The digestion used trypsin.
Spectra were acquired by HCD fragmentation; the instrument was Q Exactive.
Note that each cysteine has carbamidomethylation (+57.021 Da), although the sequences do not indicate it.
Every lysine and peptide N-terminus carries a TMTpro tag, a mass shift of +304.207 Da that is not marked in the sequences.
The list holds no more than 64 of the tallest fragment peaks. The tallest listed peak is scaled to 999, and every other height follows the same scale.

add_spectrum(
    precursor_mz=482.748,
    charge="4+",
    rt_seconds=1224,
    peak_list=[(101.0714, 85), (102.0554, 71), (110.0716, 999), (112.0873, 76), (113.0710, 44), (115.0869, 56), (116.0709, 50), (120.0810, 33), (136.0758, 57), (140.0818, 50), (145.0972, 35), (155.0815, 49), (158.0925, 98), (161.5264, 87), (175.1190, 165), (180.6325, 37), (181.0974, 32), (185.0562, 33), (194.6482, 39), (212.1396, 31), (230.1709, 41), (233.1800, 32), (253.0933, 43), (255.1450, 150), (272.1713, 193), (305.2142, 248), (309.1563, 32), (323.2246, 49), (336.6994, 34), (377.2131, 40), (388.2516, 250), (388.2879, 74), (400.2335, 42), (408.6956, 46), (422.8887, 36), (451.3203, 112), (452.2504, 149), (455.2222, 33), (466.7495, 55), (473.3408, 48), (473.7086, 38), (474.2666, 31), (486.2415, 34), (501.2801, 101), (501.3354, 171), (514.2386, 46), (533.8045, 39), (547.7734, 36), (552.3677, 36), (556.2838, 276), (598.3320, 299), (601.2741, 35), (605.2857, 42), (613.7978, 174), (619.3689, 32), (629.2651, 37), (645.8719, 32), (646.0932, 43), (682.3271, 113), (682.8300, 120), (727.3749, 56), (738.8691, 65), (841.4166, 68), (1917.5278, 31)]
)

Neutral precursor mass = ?
Neutral mass = 4 × (m/z − 1.00728) = 1926.963 Da.

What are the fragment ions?
175.1190 → y1
272.1713 → y2
400.2335 → y3
501.2801 → y4
598.3320 → y5
727.3749 → y6
841.4166 → y7
556.2838 → y9(2+)
613.7978 → y10(2+)
682.3271 → y11(2+)
455.2222 → y11(3+)
738.8691 → y12(2+)
452.2504 → b1
158.0925 → y1-17
255.1450 → y2-17
547.7734 → y9-17(2+)
605.2857 → y10-17(2+)
501.3354 → b2-64
466.7495 → p-64(4+)
253.0933 → int HD
514.2386 → int NRNE
101.0714 → Q immonium
102.0554 → E immonium
110.0716 → H immonium
112.0873 → R-17 immonium
305.2142 → cleaved tag
682.8300 → y11(2+) isotope

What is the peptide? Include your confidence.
{"M(ox)LHDNRNEPTQPR": 0.99}

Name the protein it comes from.
PDZ and LIM domain protein 3 (PDLIM3, Q53GG5), residues 236 to 248.

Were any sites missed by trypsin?
1 (after R6).

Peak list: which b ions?
b1.